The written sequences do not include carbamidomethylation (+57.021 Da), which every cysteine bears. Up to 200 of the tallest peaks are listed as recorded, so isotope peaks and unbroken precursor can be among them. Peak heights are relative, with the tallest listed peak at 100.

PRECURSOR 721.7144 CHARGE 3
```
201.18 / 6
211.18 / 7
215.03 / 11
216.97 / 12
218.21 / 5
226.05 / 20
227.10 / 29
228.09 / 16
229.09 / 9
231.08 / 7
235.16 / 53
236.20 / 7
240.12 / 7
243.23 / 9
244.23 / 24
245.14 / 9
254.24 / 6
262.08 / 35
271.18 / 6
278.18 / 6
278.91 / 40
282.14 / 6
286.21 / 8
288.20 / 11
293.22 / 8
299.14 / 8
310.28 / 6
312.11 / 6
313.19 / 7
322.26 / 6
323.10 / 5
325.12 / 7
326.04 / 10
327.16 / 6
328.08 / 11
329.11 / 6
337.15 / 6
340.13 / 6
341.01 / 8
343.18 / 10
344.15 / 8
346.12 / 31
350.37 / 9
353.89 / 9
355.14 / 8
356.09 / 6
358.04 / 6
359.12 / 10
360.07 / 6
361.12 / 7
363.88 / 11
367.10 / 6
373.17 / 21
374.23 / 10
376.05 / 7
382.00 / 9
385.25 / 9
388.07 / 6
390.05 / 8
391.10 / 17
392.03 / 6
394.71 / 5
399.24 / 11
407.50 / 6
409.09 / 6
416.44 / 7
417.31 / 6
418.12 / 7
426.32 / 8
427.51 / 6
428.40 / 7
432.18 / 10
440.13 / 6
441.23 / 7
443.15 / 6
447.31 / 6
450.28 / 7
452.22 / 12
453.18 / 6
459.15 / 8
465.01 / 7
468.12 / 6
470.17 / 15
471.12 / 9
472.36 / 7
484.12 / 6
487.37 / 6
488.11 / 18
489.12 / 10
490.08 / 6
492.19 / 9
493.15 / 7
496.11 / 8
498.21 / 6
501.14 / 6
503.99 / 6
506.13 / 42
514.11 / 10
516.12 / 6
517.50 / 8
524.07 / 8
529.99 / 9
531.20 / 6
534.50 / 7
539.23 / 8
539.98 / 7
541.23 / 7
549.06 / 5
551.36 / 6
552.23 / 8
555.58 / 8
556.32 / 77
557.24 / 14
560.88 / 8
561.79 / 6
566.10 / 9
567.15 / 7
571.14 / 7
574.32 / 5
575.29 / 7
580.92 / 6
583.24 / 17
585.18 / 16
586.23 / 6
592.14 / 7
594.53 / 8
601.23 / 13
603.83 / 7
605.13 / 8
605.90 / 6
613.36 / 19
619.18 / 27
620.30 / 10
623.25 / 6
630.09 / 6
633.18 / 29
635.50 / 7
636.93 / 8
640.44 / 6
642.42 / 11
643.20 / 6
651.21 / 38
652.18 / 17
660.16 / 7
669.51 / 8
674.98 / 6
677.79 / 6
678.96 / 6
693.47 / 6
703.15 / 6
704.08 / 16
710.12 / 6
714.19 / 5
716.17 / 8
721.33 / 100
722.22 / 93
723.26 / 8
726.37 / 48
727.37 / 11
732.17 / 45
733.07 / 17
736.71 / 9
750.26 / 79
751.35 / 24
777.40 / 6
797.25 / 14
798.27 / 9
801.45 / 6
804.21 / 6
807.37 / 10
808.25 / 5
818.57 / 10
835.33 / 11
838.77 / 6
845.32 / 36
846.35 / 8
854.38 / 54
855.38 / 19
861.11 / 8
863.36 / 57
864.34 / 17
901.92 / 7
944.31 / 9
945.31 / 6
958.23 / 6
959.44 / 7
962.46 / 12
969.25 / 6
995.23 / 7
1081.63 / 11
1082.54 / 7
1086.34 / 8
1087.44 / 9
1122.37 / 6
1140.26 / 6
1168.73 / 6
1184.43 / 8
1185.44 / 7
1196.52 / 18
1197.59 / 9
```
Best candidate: KVMEDGFSTSGGLGAGLPGVKR
Confidence: 99%
Next best: none
Modified residues: none
Theoretical neutral mass: 2162.1154 Da
Error: +2.8 ppm
Matched intensity: 16%
Bond coverage: 13 of 21
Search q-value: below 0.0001
Protein match: Serine/threonine-protein kinase RsbT (rsbT, P42411)
Position in protein: 88-109
Neutral mass: 2162.121 Da
Identified fragments: 278.91 is y5^2, 359.12 is b3, 459.15 is y4, 488.11 is b4, 541.23 is y12^2, 556.32 is y5, 557.24 is y5+i, 585.18 is b5-H2O or y13^2, 635.50 is y14^2, 660.16 is b6, 669.51 is y6, 726.37 is y7, 727.37 is y7+i, 807.37 is b7, 808.25 is b7+i, 854.38 is y9, 855.38 is y9+i, 1081.63 is y12, 1168.73 is y13, 1196.52 is b12, 1197.59 is b12+i

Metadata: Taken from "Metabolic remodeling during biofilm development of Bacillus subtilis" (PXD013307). Origin (species): Bacillus subtilis subsp. subtilis NCIB 3610 = ATCC 6051 = DSM 10. Recorded for this sample: strain: NCIB 3610; material: pellicle biofilm cells; time: 32 h. Enzymatic digestion was performed using trypsin. The spectra were recorded with HCD fragmentation. Fragment masses are of low resolution, good to about 0.5 m/z.